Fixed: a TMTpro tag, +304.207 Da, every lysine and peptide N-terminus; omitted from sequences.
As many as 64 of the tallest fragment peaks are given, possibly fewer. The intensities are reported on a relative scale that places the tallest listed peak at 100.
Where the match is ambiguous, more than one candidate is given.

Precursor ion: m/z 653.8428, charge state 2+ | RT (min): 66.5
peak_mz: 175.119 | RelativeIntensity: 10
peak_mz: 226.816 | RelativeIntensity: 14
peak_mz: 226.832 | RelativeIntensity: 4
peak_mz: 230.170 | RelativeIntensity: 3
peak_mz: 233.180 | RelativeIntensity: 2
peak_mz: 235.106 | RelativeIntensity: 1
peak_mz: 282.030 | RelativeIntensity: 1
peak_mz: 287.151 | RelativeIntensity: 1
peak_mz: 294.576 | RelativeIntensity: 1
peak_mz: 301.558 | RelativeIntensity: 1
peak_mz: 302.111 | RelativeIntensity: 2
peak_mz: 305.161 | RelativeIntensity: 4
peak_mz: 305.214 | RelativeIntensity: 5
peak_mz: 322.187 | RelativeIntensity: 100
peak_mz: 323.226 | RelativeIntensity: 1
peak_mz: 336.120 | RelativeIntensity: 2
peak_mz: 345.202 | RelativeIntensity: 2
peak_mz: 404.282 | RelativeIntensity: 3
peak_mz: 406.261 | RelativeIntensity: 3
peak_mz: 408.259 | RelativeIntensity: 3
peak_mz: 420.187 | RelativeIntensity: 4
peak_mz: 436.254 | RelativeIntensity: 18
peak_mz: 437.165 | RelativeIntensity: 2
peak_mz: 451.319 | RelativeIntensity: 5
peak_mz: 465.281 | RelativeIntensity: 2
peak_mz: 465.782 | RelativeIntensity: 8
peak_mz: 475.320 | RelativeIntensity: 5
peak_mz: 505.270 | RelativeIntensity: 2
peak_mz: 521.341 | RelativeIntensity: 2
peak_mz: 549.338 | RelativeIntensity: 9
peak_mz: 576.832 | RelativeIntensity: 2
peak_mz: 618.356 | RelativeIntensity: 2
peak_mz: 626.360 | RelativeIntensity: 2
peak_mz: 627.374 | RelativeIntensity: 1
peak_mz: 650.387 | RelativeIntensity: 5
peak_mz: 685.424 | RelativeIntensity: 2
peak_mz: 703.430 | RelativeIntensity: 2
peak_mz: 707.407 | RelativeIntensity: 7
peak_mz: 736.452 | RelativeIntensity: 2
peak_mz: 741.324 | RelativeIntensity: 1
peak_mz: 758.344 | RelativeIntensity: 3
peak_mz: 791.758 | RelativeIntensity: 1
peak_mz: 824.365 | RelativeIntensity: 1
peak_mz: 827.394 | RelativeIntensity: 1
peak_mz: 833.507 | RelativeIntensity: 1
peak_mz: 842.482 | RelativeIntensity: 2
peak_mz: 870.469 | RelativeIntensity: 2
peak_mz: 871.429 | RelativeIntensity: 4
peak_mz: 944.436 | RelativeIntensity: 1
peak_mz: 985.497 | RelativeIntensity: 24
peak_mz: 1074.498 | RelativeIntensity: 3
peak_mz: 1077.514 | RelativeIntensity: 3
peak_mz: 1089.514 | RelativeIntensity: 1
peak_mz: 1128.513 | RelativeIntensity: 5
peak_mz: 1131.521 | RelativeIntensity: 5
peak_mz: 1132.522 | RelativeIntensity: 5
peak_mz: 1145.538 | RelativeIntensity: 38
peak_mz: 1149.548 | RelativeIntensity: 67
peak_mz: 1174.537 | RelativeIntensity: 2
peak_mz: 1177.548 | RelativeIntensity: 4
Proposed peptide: MITGYDFR, 99%
PTMs: only the fixed ones
Calculated monoisotopic mass: 1305.6712 Da
Intensity explained: 48%
From protein: Protease (Bd2692, Q6MJS6)
Residues: 146-153
Protein's organism: Bdellovibrio bacteriovorus
Measured neutral mass: 1305.671 Da
Residues the ladder does not order: none
Assigned peaks: 175.119 is y1, 305.161 is y2-17, 305.214 is cleaved tag, 322.187 is y2, 336.120 is int GYD, 408.259 is a1, 420.187 is y3-17, 436.254 is b1, 437.165 is int TGYD, 521.341 is a2, 549.338 is b2, 650.387 is b3, 707.407 is b4, 741.324 is y6-17, 758.344 is y6, 870.469 is b5, 871.429 is y7, 985.497 is b6

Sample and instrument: The proteins underwent trypsin digestion. The peptides were measured on Orbitrap Fusion Lumos.